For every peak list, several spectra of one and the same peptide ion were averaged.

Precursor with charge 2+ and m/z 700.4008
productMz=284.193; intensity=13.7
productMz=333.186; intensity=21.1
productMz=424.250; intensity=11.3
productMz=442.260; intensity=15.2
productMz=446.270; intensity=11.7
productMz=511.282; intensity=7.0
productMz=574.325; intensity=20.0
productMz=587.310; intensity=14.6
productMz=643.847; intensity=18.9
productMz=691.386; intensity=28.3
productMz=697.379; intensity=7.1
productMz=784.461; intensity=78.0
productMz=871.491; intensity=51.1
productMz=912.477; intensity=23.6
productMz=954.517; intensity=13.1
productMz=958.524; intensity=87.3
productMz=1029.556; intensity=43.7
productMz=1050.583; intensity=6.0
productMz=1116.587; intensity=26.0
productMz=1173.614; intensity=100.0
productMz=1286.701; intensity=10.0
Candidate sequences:
1. LLGSASSPIQIWK: very high, 99%
Modifications: none | Formula: C65H106N16O18 | Monoisotopic mass: 1398.7871 Da | Backbone bonds with an ion: 10 of 12
Peak assignments: 1173.614: y11; 958.524: y8; 784.461: y6; 871.491: y7; 1029.556: y9; 691.386: prec-H2O(2+); 1116.587: y10; 333.186: y2; 574.325: y4; 643.847: y12(2+); 442.260: b5; 587.310: y11(2+); 284.193: b3; 954.517: b10; 446.270: y3; 424.250: b5-H2O; 1286.701: y12; 511.282: b6-H2O; 1050.583: b11-NH3

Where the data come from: The sample is from Zea mays. Fragmentation = CID.